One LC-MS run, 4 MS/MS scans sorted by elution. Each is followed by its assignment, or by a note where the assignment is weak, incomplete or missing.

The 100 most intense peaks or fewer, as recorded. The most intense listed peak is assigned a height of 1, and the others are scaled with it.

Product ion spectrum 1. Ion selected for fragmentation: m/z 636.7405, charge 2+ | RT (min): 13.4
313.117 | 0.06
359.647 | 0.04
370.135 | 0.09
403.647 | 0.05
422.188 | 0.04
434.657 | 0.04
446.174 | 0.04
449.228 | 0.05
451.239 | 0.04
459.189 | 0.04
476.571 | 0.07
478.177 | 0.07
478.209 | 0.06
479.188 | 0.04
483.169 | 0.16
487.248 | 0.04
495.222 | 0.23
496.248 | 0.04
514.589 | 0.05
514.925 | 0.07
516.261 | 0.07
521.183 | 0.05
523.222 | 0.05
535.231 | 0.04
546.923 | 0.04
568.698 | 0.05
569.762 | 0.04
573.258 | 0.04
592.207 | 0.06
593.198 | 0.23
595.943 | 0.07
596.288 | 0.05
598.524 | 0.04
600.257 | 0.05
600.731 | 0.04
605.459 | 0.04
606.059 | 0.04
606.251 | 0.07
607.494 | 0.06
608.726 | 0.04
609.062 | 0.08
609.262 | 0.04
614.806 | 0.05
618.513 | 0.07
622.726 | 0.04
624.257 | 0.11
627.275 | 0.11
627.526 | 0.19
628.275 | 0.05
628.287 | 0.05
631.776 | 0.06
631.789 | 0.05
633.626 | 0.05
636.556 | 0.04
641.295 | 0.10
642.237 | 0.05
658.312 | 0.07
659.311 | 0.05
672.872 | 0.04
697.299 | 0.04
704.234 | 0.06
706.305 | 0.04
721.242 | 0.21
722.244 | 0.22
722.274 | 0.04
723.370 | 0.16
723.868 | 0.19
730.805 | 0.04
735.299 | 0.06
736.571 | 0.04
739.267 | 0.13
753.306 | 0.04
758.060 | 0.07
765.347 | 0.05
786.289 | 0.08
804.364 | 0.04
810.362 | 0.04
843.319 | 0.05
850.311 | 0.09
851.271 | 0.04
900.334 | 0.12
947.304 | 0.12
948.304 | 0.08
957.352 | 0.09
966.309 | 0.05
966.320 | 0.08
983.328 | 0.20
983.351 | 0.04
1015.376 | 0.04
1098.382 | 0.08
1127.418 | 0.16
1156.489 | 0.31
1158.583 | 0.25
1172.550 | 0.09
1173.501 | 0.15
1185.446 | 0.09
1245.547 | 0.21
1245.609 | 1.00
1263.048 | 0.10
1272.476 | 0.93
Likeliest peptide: SGGGGGGGGSS[Phospho]WGGR (prob. 80%) / SGGGGGGGGS[Phospho]SWGGR (prob. 10%)
Positional isomers that this scan does not fully resolve.
Peak assignments for the first candidate: y10++ = 479.19, y5 = 642.24, y7 = 786.29, y8 = 843.32, y9 = 900.33, y10 = 957.35, b12-H2O = 966.31, b14 = 1098.38, y14 = 1185.45, precursor = 1272.48

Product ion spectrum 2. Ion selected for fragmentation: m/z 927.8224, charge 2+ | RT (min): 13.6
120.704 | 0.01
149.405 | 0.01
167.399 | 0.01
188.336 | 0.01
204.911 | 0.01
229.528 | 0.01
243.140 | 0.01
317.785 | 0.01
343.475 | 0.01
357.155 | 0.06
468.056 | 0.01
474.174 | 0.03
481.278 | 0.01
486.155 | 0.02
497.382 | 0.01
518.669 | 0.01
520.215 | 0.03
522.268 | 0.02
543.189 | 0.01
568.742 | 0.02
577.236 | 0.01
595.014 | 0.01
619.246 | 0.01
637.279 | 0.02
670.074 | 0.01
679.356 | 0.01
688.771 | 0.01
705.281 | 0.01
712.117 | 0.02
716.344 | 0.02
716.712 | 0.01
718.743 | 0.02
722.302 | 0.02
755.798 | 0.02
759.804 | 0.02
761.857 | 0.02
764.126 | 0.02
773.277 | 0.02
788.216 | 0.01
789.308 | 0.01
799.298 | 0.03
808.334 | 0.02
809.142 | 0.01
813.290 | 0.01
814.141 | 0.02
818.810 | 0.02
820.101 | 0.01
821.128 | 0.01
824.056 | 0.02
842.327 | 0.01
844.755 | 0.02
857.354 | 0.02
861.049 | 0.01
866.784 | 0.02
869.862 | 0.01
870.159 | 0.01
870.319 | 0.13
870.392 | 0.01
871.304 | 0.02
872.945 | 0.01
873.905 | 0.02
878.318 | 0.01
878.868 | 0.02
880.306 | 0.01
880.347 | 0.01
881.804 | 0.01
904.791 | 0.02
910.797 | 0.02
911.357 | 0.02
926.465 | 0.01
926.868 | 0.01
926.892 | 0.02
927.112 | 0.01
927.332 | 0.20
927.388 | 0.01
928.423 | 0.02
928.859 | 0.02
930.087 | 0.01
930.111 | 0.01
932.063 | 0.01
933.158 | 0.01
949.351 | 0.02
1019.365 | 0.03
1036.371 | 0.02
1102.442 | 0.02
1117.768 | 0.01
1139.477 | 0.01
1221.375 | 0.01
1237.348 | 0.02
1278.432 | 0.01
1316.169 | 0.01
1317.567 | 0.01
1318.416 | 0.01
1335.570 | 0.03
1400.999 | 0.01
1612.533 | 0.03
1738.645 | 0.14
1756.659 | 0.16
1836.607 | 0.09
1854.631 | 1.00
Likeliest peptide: NQGGYGGSSS[Phospho]SSSY[Phospho]GSGR (prob. 15%) / NQGGYGGSSS[Phospho]SSSYGS[Phospho]GR (prob. 10%) / NQGGYGGSSS[Phospho]SSS[Phospho]YGSGR (prob. 5%) / NQGGYGGSSS[Phospho]SS[Phospho]SYGSGR (prob. 5%) / other (prob. 65%)
Positional isomers that this scan does not fully resolve.
Peak assignments for the first candidate: b4 = 357.16, b5 = 520.22, b6 = 577.24, b9 = 808.33, y8 = 880.31, y9-H3PO4 = 949.35, y10-H3PO4 = 1036.37, y11 = 1221.38, y13-NH3 = 1318.42, y16 = 1612.53, precursor = 1854.63

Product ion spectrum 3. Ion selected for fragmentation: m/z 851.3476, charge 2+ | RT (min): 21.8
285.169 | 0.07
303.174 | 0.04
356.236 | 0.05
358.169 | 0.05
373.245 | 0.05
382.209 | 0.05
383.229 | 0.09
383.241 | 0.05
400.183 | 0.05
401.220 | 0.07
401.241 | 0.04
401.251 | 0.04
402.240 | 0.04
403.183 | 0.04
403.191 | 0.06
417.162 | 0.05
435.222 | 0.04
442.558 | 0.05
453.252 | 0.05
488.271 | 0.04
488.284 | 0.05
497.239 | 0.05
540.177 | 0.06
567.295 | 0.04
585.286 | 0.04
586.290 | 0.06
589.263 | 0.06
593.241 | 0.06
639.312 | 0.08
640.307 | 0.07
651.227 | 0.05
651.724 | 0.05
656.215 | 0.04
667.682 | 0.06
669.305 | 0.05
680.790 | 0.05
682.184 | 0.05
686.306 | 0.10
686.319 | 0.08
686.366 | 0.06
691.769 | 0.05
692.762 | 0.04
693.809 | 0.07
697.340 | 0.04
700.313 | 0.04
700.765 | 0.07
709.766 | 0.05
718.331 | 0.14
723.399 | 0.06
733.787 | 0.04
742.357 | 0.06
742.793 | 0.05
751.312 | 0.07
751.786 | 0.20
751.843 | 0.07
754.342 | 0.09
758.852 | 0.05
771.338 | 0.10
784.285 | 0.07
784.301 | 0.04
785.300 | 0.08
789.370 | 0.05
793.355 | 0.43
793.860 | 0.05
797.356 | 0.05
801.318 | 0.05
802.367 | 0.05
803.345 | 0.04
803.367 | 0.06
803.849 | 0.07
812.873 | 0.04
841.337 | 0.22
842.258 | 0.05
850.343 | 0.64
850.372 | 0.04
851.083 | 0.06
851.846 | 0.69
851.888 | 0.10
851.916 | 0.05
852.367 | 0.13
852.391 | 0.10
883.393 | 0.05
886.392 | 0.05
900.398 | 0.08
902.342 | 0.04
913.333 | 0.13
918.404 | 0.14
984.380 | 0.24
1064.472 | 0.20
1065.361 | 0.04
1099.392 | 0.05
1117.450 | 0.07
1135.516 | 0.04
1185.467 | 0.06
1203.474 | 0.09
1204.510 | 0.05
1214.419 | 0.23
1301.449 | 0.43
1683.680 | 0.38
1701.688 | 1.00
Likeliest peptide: SLTVSDDAESS[Phospho]EPER (prob. 80%) / SLTVSDDAES[Phospho]SEPER (prob. 20%)
Positional isomers that this scan does not fully resolve.
Peak assignments for the first candidate: a4 = 373.25, b4-H2O = 383.23, y3 = 401.22, b4 = 401.24, int(TVSD) = 403.18, int(VSDD) = 417.16, b5 = 488.27, b6-H2O = 585.29, y11++ = 651.23, y11++ M+1 = 651.72, y6-H3PO4 = 686.31, y12-H2O++ = 691.77, b7-H2O = 700.31, y12++ = 700.77, b7 = 718.33, y14-H3PO4++ = 758.85, b8-H2O = 771.34, y6 = 784.29, b8 = 789.37, precursor-H3PO4++ = 802.37, y8-H3PO4 = 886.39, b9-H2O = 900.40, y7 = 913.33, b9 = 918.40, y8 = 984.38, y9 = 1099.39, y11-H3PO4 = 1203.47, y10 = 1214.42, y11 = 1301.45, precursor = 1701.69

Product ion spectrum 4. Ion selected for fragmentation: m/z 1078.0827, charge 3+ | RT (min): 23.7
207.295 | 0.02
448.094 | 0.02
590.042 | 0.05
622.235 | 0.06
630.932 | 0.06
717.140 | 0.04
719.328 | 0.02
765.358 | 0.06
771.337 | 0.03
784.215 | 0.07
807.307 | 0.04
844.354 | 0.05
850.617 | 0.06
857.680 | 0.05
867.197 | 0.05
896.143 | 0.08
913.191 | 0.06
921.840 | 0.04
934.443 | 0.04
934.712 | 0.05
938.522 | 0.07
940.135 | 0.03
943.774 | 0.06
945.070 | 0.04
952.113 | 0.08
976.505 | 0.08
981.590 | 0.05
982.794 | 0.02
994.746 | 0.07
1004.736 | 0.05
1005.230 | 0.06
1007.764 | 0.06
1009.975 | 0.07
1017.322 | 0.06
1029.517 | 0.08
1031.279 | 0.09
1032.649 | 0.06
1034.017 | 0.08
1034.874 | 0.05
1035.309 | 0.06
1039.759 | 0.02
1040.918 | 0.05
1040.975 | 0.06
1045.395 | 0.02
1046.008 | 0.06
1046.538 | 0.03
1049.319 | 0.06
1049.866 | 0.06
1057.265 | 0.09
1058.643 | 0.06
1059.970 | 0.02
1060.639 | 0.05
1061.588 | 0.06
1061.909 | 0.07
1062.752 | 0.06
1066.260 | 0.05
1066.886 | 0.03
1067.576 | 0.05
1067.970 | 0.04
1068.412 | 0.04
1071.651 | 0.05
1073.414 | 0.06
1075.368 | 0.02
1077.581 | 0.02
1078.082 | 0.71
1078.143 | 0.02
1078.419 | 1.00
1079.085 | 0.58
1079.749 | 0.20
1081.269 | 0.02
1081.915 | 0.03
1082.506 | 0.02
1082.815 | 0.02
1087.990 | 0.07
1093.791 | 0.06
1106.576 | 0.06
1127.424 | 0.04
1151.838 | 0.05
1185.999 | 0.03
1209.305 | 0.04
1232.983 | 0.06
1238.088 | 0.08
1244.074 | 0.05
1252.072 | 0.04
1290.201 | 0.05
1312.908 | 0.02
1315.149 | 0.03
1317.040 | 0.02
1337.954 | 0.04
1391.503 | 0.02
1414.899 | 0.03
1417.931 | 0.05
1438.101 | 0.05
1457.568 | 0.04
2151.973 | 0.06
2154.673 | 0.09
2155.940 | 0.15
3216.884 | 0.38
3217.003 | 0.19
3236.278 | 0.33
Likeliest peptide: HVTLPSS[Phospho]PRSNT[Phospho]PMGDKDDDDDDDADEK (prob. 15%) / HVTLPS[Phospho]SPRSNT[Phospho]PMGDKDDDDDDDADEK (prob. 10%) / HVT[Phospho]LPSSPRSNT[Phospho]PMGDKDDDDDDDADEK (prob. 10%) / HVTLPS[Phospho]S[Phospho]PRSNTPMGDKDDDDDDDADEK (prob. 5%) / other (prob. 60%)
Positional isomers that this scan does not fully resolve.
Peak assignments for the first candidate: y7 = 807.31, b17-H3PO4++ = 934.44, b18++ = 1040.92, precursor+++ = 1078.08, precursor+++ M+1 = 1078.42, y24++ = 1391.50

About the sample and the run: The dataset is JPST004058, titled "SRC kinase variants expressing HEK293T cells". Species: Homo sapiens. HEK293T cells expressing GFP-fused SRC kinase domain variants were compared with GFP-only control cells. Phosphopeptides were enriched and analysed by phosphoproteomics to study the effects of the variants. Recorded for this sample: strain: HEK293T; material: cell lysate; extract: TiO2 phosphopeptide enrichment. Peptides were generated by digestion with trypsin.